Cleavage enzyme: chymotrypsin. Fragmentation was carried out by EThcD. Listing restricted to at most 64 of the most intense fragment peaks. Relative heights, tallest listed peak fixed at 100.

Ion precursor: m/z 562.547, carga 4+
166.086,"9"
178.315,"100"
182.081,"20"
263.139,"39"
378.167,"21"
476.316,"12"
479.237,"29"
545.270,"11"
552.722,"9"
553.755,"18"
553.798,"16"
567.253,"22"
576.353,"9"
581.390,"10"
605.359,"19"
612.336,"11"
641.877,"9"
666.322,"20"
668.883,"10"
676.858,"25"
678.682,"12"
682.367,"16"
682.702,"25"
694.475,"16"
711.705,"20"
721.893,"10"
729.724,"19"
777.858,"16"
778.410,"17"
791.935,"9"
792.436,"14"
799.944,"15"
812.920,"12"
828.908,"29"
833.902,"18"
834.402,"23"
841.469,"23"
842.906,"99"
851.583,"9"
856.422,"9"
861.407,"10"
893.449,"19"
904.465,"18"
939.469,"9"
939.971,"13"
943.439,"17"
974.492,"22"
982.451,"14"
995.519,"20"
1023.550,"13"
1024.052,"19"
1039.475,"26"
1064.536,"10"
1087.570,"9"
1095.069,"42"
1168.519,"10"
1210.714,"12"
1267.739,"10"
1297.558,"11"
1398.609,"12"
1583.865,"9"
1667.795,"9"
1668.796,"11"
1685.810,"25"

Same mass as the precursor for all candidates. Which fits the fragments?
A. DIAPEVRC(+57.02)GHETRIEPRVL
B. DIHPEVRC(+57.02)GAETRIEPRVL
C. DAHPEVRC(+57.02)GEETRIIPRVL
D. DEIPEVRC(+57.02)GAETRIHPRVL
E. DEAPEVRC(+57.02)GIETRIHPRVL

C
Matching the b, y, c and z ions to the spectrum gives 3 for A, 3 for B, 23 for C, 4 for D and 5 for E.

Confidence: 0.99
Labelled peaks:
641.877: y11 2+
721.893: y12 2+
799.944: y13 2+
581.390: z5
694.475: z6
476.316: z8 2+
605.359: z10 2+
791.935: z13 2+
841.469: z14 2+
682.367: z17 3+
567.253: c5
666.322: c6
982.451: c8
1039.475: c9
1168.519: c10
1297.558: c11
1398.609: c12
777.858: c13 2+
1667.795: c14
834.402: c14 2+
939.469: c16 2+
678.682: c17 3+
711.705: c18 3+
851.583: z7+H
1210.714: z10+H
1267.739: z11+H
1583.865: z13+H
682.702: z17 3+ M+1
792.436: z13 2+ M+1
939.971: c16 2+ M+1
1668.796: c14 M+1